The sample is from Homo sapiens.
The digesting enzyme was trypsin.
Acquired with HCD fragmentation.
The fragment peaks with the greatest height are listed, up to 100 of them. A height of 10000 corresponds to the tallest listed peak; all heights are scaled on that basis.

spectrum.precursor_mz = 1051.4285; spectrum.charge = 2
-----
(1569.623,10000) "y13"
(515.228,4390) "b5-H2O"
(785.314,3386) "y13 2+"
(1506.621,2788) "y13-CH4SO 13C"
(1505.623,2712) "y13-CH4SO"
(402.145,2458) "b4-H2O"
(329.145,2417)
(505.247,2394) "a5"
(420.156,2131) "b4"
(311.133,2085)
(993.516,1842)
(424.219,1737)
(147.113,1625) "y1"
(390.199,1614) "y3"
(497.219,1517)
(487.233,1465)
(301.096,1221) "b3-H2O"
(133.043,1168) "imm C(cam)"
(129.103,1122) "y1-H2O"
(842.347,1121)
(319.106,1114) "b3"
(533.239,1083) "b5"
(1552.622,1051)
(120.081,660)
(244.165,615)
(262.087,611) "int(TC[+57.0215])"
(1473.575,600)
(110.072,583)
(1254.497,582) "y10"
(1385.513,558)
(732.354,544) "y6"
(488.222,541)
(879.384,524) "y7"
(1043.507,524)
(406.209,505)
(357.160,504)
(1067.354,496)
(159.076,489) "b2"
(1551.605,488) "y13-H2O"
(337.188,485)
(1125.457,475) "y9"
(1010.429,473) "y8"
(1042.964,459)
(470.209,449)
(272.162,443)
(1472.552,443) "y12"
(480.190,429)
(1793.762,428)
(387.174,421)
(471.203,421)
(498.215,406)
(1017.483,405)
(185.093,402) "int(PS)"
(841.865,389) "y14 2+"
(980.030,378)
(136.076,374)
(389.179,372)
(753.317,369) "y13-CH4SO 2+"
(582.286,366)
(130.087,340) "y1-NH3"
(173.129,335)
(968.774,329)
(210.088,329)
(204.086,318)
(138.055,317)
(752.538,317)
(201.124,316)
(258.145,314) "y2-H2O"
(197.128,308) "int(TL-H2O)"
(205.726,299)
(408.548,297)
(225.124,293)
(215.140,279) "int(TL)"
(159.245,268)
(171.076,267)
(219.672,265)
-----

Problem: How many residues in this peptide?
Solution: Peptide length = 18 residues.

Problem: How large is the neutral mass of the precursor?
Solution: The value is 2100.842 Da, the product of (m/z − 1.00728) and 2.

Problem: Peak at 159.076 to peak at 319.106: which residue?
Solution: The spacing comes out at 160.030. That corresponds to cysteine (C) with carbamidomethylation, residue mass 160.031.

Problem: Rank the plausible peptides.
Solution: GTC[+57.0215]TLPSMEDMM[+15.9949]NDINEK
P(correct): 0.95

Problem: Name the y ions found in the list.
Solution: y1, y3, y6, y7, y8, y9, y10, y12, y13 and y14.

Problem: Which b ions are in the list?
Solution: b2, b3, b4 and b5.